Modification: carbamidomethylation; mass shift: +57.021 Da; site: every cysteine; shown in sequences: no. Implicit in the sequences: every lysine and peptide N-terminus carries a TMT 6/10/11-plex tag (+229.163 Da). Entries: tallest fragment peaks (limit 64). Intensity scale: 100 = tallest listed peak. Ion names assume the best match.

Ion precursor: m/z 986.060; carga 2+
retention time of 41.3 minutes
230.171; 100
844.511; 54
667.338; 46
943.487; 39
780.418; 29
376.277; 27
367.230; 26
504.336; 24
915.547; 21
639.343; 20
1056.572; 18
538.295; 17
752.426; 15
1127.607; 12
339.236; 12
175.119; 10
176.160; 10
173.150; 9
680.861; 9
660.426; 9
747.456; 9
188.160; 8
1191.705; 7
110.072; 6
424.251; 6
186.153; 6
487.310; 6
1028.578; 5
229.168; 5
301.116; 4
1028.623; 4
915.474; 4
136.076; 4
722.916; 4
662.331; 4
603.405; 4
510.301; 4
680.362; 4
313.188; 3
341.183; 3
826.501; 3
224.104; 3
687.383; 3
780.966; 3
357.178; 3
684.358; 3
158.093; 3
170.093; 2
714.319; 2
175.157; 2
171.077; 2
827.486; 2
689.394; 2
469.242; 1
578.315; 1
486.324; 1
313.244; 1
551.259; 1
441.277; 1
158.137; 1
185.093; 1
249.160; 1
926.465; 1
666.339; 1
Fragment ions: y1 +K at 376.277; y2 +Q at 504.336; y3 +V at 603.405; y4 +G at 660.426; y5 +S at 747.456; y6 +P at 844.511; y7 +A at 915.547; y9 +YI at 1191.705; b1 +H at 367.230; b2 +G at 424.251; b3 +N at 538.295; b4 +E at 667.338; b5 +I at 780.418; b6 +Y at 943.487; b7 +I at 1056.572; b8 +A at 1127.607; y2-H2O at 486.324; y2-NH3 at 487.310; y6-H2O at 826.501; y6-NH3 at 827.486; b6-NH3 at 926.465; a1 at 339.236; a3 at 510.301; a4 at 639.343; a5 at 752.426; a7 at 1028.578; int. PS at 185.093; int. GNE at 301.116; int. PSGV at 341.183; int. NEI at 357.178; int. PSGVQ at 469.242; imm H at 110.072; imm Y at 136.076; whole tag at 230.171
Putative peptide: HGNEIYIAPSGVQK 99%
Intensity explained: 83%; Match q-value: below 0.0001; Protein match: Methylthioribulose-1-phosphate dehydratase (Apip, Q9WVQ5); Order not shown by the fragments: none

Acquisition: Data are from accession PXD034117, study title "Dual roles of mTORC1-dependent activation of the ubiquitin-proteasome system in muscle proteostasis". Derived from Mus musculus. Sample conditions: material: skeletal muscle. Digestion protease: trypsin. These spectra were measured on Q Exactive HF.